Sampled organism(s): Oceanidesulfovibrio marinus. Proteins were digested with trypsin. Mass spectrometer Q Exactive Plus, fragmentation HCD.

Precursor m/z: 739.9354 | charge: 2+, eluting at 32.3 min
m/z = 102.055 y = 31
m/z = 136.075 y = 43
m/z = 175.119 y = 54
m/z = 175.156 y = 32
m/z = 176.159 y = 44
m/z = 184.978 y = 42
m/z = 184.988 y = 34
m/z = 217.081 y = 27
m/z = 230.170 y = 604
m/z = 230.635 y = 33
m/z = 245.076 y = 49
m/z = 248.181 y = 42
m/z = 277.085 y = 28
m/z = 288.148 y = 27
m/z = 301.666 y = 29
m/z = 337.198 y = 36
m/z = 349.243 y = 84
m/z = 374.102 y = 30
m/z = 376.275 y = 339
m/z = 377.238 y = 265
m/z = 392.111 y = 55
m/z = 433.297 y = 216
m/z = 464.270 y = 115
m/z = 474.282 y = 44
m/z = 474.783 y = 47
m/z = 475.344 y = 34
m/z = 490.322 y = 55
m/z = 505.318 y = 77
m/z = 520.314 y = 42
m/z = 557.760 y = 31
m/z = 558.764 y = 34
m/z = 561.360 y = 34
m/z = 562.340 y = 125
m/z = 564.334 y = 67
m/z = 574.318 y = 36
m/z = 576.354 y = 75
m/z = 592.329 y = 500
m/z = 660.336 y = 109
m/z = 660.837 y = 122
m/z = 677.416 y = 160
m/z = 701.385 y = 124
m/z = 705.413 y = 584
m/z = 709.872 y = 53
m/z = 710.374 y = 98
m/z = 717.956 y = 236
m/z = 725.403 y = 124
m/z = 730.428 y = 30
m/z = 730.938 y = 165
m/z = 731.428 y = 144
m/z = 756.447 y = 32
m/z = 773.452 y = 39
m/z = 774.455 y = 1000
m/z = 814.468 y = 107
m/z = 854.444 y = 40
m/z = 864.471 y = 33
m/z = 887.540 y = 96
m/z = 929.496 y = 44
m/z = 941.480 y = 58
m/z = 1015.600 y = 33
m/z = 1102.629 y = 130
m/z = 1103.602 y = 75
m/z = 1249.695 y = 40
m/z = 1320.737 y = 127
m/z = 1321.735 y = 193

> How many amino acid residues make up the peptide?
The peptide is 9 residues long.

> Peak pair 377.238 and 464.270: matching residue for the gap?
The two peaks differ by 87.032; this matches serine (S), residue mass 87.032.

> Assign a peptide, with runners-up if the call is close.
[TMT6plex]-FSQIPTAEK[TMT6plex]
Certainty: very strong, 99%

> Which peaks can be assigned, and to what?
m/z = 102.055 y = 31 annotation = imm. E
m/z = 136.075 y = 43 annotation = n/a
m/z = 175.119 y = 54 annotation = n/a
m/z = 175.156 y = 32 annotation = n/a
m/z = 176.159 y = 44 annotation = n/a
m/z = 184.978 y = 42 annotation = n/a
m/z = 184.988 y = 34 annotation = n/a
m/z = 217.081 y = 27 annotation = n/a
m/z = 230.170 y = 604 annotation = tag ion
m/z = 230.635 y = 33 annotation = n/a
m/z = 245.076 y = 49 annotation = n/a
m/z = 248.181 y = 42 annotation = n/a
m/z = 277.085 y = 28 annotation = n/a
m/z = 288.148 y = 27 annotation = n/a
m/z = 301.666 y = 29 annotation = n/a
m/z = 337.198 y = 36 annotation = n/a
m/z = 349.243 y = 84 annotation = a1
m/z = 374.102 y = 30 annotation = n/a
m/z = 376.275 y = 339 annotation = y1
m/z = 377.238 y = 265 annotation = b1
m/z = 392.111 y = 55 annotation = n/a
m/z = 433.297 y = 216 annotation = n/a
m/z = 464.270 y = 115 annotation = b2
m/z = 474.282 y = 44 annotation = n/a
m/z = 474.783 y = 47 annotation = n/a
m/z = 475.344 y = 34 annotation = n/a
m/z = 490.322 y = 55 annotation = n/a
m/z = 505.318 y = 77 annotation = y2
m/z = 520.314 y = 42 annotation = n/a
m/z = 557.760 y = 31 annotation = n/a
m/z = 558.764 y = 34 annotation = n/a
m/z = 561.360 y = 34 annotation = n/a
m/z = 562.340 y = 125 annotation = n/a
m/z = 564.334 y = 67 annotation = a3
m/z = 574.318 y = 36 annotation = b3-H2O
m/z = 576.354 y = 75 annotation = y3
m/z = 592.329 y = 500 annotation = b3
m/z = 660.336 y = 109 annotation = n/a
m/z = 660.837 y = 122 annotation = n/a
m/z = 677.416 y = 160 annotation = a4
m/z = 701.385 y = 124 annotation = n/a
m/z = 705.413 y = 584 annotation = b4
m/z = 709.872 y = 53 annotation = n/a
m/z = 710.374 y = 98 annotation = n/a
m/z = 717.956 y = 236 annotation = n/a
m/z = 725.403 y = 124 annotation = n/a
m/z = 730.428 y = 30 annotation = n/a
m/z = 730.938 y = 165 annotation = n/a
m/z = 731.428 y = 144 annotation = precursor-NH3++
m/z = 756.447 y = 32 annotation = y5-H2O
m/z = 773.452 y = 39 annotation = n/a
m/z = 774.455 y = 1000 annotation = y5
m/z = 814.468 y = 107 annotation = n/a
m/z = 854.444 y = 40 annotation = n/a
m/z = 864.471 y = 33 annotation = n/a
m/z = 887.540 y = 96 annotation = y6
m/z = 929.496 y = 44 annotation = n/a
m/z = 941.480 y = 58 annotation = n/a
m/z = 1015.600 y = 33 annotation = y7
m/z = 1102.629 y = 130 annotation = y8
m/z = 1103.602 y = 75 annotation = b8
m/z = 1249.695 y = 40 annotation = n/a
m/z = 1320.737 y = 127 annotation = n/a
m/z = 1321.735 y = 193 annotation = n/a
Probable second peptide in the scan: [TMT6plex]-AM[Oxidation]GPVIDEM[Oxidation]ASEYEGK[TMT6plex] [z=3] - y2 433.30, y3 562.34, b5 701.39, y4 725.40, b6 814.47, y5 854.44, b7 929.50, y6 941.48